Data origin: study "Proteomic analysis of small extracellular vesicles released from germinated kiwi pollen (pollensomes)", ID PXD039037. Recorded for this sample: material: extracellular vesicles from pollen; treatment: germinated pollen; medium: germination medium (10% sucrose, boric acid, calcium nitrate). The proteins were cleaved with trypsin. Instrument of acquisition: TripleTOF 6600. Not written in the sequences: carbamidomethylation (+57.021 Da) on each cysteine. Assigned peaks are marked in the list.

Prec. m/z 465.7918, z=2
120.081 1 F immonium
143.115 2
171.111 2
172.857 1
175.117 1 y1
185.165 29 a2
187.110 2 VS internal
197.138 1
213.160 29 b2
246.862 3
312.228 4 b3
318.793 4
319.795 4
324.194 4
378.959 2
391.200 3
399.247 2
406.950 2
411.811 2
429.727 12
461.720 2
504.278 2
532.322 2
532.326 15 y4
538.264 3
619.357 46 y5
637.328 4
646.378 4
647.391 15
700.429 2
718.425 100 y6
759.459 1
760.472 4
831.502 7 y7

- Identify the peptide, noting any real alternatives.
  VLVSPFLR [high, 99%]